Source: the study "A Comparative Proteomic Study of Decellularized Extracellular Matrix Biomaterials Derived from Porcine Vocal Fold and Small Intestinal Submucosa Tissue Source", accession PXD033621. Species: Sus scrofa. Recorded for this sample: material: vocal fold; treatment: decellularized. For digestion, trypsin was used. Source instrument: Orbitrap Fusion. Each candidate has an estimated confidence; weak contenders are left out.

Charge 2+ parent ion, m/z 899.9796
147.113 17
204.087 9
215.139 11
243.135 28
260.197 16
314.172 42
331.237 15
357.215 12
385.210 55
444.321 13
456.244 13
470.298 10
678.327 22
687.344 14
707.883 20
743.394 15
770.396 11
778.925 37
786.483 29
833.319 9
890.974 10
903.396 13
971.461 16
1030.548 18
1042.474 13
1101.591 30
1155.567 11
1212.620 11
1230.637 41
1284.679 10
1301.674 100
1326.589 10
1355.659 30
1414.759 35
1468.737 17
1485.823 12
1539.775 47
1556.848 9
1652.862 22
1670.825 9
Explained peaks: 147.11 is y1 +K; 260.20 is y2 +L; 331.24 is y3 +A; 444.32 is y4 +L; 786.48 is y7 +RGE; 1030.55 is y9 +ED; 1101.59 is y10 +A; 1230.64 is y11 +E; 1301.67 is y12 +A; 1414.76 is y13 +I; 707.88 is y13^2+; 743.39 is y14^2+ +A; 1556.85 is y15 +A; 778.93 is y15^2+; 243.14 is b2 +LE; 314.17 is b3 +A; 385.21 is b4 +A; 1355.66 is b13; 678.33 is b13^2+; 1468.74 is b14 +L; 1539.78 is b15 +A; 770.40 is b15^2+; 1652.86 is b16 +L; 1212.62 is y11-H2O; 215.14 is a2; 357.22 is a4; 890.97 is prec-H2O^2+
Candidates, best first: {"LEAAIAEAEDRGELALK": "99%"}
Mods: none
Calculated mass: 1797.9472 Da
Precursor mass error: -1.4 ppm
Intensity explained: 83%
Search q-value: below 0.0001